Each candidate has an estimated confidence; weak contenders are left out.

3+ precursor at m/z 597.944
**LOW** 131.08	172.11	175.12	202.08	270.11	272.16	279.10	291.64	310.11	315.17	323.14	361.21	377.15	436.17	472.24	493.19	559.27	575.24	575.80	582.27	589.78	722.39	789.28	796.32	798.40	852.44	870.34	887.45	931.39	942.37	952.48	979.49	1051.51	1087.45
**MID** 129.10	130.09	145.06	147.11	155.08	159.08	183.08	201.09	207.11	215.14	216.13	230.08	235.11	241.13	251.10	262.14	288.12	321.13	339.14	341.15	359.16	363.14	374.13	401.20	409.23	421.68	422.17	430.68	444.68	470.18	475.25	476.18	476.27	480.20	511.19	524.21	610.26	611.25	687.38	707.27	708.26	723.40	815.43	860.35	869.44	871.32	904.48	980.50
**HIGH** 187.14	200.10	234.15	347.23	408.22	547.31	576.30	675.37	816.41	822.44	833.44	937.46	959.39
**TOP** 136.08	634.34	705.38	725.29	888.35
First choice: NSHGDVDYAQASAELSK
Match confidence: very strong, 99%
PTMs: none | Bond coverage: 14 of 16 | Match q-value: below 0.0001 | Species: Photorhabdus laumondii | Precursor neutral mass: 1790.810 Da | Residues the ladder does not order: N1-S2, G4-D5
Fragment assignments:
mz,ion
136.08,immonium Y
725.29,b7
705.38,y7
888.35,b8
634.34,y6
816.41,y8-NH3
959.39,b9
833.44,y8
234.15,y2
347.23,y3
200.10,internal AQ
547.31,y5
408.22,y8-H2O++
610.26,b6
476.27,y4
860.35,a8
288.12,internal SAE
511.19,b5
147.11,y1
444.68,b8++
904.48,y9
129.10,y1-H2O
708.26,b7-NH3
359.16,internal ASAE
339.14,b3
480.20,b9++
611.25,b6 isotope
201.09,internal AE
815.43,y8-H2O
159.08,internal AS
235.11,internal YA
707.27,b7-H2O
401.20,internal SAEL
216.13,y2-H2O
871.32,b8-NH3
130.09,y1-NH3
183.08,internal AE-H2O
321.13,b3-H2O
207.11,internal YA-CO
251.10,internal DY-CO
931.39,a9
202.08,b2
582.27,a6
1087.45,b10
870.34,b8-H2O
493.19,internal DVDY
270.11,internal SAE-H2O
887.45,y9-NH3
172.11,internal AQ-CO
131.08,internal AS-CO
310.11,internal HGD
436.17,b8-NH3++
279.10,internal DY
Looks chimeric with: TLGAEALEPHR, charge 2, m/z 597.32; its peaks: y1 175.12, b2 215.14, b3 272.16, y3 409.23, b5 472.24, y6 722.39, y9 979.49

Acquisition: Derived from Photorhabdus laumondii. Protease used: trypsin. Measured on Q Exactive.